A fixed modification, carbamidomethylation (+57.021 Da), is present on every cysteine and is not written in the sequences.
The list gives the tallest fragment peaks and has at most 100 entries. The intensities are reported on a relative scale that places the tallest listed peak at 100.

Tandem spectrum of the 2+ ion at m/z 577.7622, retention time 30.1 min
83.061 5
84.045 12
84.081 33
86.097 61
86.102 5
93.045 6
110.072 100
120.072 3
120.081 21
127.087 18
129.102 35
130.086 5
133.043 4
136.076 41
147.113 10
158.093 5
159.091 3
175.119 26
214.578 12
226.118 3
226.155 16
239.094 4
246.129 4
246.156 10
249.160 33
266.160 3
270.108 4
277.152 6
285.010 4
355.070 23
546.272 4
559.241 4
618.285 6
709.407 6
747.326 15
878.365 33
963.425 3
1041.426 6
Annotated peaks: 175.119 is y1 +R | 246.156 is y2 +A | 618.285 is y5 +ENE | 747.326 is y6 +E | 878.365 is y7 +M | 1041.426 is y8 +Y | 277.152 is b2 +IY | 158.093 is y1-NH3 | 249.160 is a2 | 84.045 is imm. E-H2O | 86.097 is imm. L/I | 136.076 is imm. Y
Peptide call: IYMEENEAR
ID confidence: 0.99
Elemental formula: C48H75N13O18S
Matched intensity: 43%
Bond coverage: 6 of 8
From protein: ENPP1-3/EXOG-like endonuclease/phosphodiesterase domain-containing protein (DPMN_104842, A0A9D4HG39)
Location: 2188-2196
Neutral mass: 1153.510 Da

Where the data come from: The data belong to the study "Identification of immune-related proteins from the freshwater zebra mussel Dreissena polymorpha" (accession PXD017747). The biological material was derived from Dreissena polymorpha. Enzyme used for proteolysis: trypsin. Mass spectrometer: Q Exactive HF.